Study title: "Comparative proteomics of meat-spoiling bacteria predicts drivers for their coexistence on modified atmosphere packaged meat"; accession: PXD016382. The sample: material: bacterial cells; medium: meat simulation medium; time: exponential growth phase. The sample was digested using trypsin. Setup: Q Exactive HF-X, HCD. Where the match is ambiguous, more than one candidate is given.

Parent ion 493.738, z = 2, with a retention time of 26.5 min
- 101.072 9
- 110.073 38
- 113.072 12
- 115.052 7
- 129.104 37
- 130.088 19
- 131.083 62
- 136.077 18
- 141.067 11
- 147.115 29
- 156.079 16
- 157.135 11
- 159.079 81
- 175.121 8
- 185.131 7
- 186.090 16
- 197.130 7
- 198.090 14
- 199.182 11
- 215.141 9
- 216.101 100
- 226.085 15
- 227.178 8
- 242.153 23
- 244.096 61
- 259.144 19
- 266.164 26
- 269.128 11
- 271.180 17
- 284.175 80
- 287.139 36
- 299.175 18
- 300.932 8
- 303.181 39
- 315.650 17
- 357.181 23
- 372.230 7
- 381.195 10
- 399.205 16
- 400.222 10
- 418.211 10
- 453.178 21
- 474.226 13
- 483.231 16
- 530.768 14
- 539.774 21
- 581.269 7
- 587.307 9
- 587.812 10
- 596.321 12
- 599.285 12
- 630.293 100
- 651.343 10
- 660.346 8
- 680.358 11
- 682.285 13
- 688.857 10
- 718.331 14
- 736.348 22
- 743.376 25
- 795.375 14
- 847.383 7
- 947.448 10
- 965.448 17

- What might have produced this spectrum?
  NELPDDQR
Confidence in the match: 95%

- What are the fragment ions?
  101.072: Imm-Q, 175.121: y1+, 216.101: a2+, 226.085: b2-H2O+, 244.096: b2+, 303.181: y2+, 315.650: y5++, 357.181: b3+, 418.211: y3+, 630.293: y5+, 743.376: y6+